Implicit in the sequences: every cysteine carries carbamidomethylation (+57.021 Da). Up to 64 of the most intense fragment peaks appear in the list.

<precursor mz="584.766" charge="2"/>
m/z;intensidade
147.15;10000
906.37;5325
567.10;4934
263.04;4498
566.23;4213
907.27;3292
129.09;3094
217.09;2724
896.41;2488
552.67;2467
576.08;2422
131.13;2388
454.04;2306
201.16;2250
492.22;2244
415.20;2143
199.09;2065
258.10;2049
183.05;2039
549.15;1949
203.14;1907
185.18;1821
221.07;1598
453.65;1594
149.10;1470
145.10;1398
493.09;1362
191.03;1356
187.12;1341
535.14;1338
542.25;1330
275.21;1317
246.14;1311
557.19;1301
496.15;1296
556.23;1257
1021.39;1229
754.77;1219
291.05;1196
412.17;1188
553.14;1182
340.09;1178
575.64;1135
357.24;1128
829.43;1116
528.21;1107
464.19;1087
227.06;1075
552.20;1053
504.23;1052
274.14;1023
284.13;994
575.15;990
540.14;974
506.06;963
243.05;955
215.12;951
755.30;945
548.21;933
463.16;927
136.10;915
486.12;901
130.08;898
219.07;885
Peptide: M[Oxidation]DPAWHPWL
Confidence: probable
PTMs: oxidation on M1
Monoisotopic mass: 1167.5172 Da
Intensity explained: 16%
Backbone bonds with an ion: 4 of 8
Species: Mus musculus
Measured neutral mass: 1167.517 Da
Annotation: y3 +PWL at 415.20 | y4 +H at 552.20 | y7 +PAW at 906.37 | y8 +D at 1021.39 | b2 +M[Oxidation]D at 263.04 | prec-H2O²⁺ at 575.64 | y7 isotope at 907.27

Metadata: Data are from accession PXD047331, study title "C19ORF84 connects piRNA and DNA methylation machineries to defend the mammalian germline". Sample organism: Mus musculus. Protein cleavage by trypsin. MS instrument: Orbitrap Fusion Lumos | fragmentation: HCD. Fragment tolerance: 0.5 m/z.